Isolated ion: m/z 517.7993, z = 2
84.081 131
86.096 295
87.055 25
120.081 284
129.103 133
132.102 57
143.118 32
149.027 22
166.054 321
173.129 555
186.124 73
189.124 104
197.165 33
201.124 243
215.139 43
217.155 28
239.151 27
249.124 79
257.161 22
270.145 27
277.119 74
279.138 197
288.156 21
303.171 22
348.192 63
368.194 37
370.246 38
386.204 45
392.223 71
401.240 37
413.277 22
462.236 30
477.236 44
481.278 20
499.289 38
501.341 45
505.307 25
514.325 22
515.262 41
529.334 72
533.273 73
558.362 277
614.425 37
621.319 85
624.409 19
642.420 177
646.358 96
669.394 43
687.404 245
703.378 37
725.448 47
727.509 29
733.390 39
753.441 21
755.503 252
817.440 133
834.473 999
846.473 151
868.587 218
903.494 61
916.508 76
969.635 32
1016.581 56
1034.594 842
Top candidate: SLFEGKALGL - 99%
Molecular formula: C48H79N11O14
Error: +3.1 ppm
Explained intensity: 66%
Bond coverage: 7 of 9
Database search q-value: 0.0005
Protein: Actin-related protein 8 (ACTR8, Q9H981)
Residues: 502-511
Taxon: Homo sapiens
Observed mass: 1033.584 Da
Residues whose order the peaks leave open: S1-L2, K6-A7
Fragment annotation:
132.10 y1
189.12 y2
501.34 y5
558.36 y6
687.40 y7
834.47 y8
201.12 b2
348.19 b3
477.24 b4
733.39 b7
846.47 b8
903.49 b9
669.39 y7-18
817.44 y8-17
173.13 a2
1034.59 precursor
186.12 int. GK
249.12 int. FE-28
257.16 int. GKA
277.12 int. FE
370.25 int. GKAL
386.20 int. EGKA
462.24 int. FEGK
84.08 K-17 immonium
86.10 L/I immonium
120.08 F immonium
Probable second peptide in the scan: KLSSLIILM(ox) (2+), giving y1 166.05, y2 279.14, y3 392.22, y4 505.31, b5 529.33, b6 642.42, b7 755.50, b8 868.59

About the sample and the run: Sample: Homo sapiens. Sample details: run type: fraction series; strain: SK-N-MC expressing HLA-A*02:01; material: cells; health: Ewing sarcoma; treatment: untreated; extract: HLA class I peptides (bb7.2 immunoprecipitation); fraction: 8. Measurement was carried out with no protease digestion. Acquired on Orbitrap Fusion.